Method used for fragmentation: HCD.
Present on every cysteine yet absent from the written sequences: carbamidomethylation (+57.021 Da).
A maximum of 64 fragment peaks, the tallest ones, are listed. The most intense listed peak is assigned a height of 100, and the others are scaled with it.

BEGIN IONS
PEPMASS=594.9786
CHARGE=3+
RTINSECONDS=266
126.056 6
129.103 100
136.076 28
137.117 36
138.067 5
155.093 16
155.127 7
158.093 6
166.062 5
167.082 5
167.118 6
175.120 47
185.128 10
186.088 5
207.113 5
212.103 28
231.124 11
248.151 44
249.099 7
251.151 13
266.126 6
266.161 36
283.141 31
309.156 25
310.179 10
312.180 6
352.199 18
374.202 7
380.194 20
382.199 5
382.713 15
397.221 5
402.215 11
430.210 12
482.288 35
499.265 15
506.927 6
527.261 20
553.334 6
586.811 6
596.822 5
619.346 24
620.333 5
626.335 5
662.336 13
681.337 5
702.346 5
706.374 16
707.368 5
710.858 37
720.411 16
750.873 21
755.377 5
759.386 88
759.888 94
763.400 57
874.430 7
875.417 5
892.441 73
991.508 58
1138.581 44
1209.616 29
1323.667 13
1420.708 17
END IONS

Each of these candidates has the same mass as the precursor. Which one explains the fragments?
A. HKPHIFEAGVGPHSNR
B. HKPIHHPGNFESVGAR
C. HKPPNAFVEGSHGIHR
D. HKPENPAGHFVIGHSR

Choose C, HKPPNAFVEGSHGIHR.

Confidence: very strong
Annotation: [(175.120, "y1+"), (312.180, "y2+"), (482.288, "y4+"), (619.346, "y5+"), (310.179, "y5++"), (706.374, "y6+"), (763.400, "y7+"), (382.199, "y7++"), (892.441, "y8+"), (991.508, "y9+"), (1138.581, "y10+"), (1209.616, "y11+"), (1323.667, "y12+"), (662.336, "y12++"), (1420.708, "y13+"), (710.858, "y13++"), (759.386, "y14++"), (266.161, "b2+"), (158.093, "y1-NH3+"), (874.430, "y8-H2O+"), (875.417, "y8-NH3+"), (702.346, "y13-NH3++"), (750.873, "y14-NH3++"), (248.151, "b2-H2O+"), (186.088, "internal-NA"), (212.103, "internal-PN"), (251.151, "internal-IH"), (283.141, "internal-PNA"), (309.156, "internal-PPN"), (380.194, "internal-PPNA"), (430.210, "internal-PNAF"), (527.261, "internal-PPNAF"), (626.335, "internal-PPNAFV"), (759.888, "y14++ iso1")]